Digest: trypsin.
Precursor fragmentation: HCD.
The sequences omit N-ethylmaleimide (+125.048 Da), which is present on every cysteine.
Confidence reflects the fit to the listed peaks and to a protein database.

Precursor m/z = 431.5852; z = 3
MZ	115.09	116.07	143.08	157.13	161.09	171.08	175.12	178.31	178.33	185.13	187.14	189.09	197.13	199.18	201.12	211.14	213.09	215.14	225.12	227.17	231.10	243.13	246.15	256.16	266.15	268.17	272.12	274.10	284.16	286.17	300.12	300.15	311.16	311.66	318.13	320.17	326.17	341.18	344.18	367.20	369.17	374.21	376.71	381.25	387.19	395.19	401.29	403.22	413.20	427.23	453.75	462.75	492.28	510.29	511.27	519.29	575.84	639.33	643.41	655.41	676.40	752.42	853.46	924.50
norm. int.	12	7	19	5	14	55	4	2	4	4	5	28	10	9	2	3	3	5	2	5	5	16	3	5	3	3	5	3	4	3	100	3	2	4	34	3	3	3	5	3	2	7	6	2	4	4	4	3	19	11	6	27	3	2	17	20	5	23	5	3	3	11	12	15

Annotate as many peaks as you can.
175.12 y1 +R, 246.15 y2 +A, 374.21 y3 +Q, 511.27 y4 +H, 639.33 y5 +Q, 320.17 y5^2+, 752.42 y6 +I, 376.71 y6^2+, 853.46 y7 +T, 427.23 y7^2+, 924.50 y8 +A, 462.75 y8^2+, 519.29 y9^2+ +L, 575.84 y10^2+ +L, 143.08 b2 +AA, 256.16 b3 +L, 311.66 y5-17^2+, 453.75 y8-18^2+, 510.29 y9-18^2+, 115.09 a2, 268.17 internal LAT-18, 286.17 internal LAT

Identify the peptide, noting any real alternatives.
AALLATIQHQAR (99%)

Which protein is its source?
RHTO0S04e01662g1_1 (RHTO0S_04e01662g, A0A061AUS2, Rhodotorula toruloides), residues 86 to 97; it is shared, with other genes numbering 1.

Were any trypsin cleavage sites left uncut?
Zero.